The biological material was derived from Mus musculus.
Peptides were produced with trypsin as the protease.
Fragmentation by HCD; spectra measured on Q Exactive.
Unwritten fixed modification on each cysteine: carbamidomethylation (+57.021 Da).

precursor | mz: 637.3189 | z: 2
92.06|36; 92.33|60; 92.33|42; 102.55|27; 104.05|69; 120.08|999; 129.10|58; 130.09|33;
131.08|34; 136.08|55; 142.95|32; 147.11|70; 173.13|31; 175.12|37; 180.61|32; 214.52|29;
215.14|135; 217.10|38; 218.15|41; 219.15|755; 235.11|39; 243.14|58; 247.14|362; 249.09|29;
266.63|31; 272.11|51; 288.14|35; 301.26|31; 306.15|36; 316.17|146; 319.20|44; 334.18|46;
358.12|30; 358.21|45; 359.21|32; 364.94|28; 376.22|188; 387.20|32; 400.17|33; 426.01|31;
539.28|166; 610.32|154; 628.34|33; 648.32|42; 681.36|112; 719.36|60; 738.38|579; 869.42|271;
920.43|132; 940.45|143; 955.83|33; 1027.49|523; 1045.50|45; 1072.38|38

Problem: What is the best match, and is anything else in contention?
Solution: VFSAMGAAYGTAK [0.99]

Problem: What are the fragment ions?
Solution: 147.11 [y1], 218.15 [y2], 319.20 [y3], 376.22 [y4], 539.28 [y5], 610.32 [y6], 681.36 [y7], 738.38 [y8], 869.42 [y9], 940.45 [y10], 1027.49 [y11], 247.14 [b2], 334.18 [b3], 129.10 [y1-H2O], 130.09 [y1-NH3], 358.21 [y4-H2O], 316.17 [b3-H2O], 387.20 [b4-H2O], 219.15 [a2], 217.10 [int. FS-H2O], 235.11 [int. FS], 288.14 [int. FSA-H2O], 306.15 [int. FSA], 104.05 [imm. M], 120.08 [imm. F], 136.08 [imm. Y]

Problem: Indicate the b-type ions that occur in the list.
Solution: b2 and b3.

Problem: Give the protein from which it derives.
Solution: V-type proton ATPase 16 kDa proteolipid subunit c (Atp6v0c, P63082), residues 24 to 36 (not unique: other genes encoding it, 1).

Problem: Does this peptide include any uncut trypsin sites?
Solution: None present.

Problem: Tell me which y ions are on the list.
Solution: y1, y2, y3, y4, y5, y6, y7, y8, y9, y10 and y11.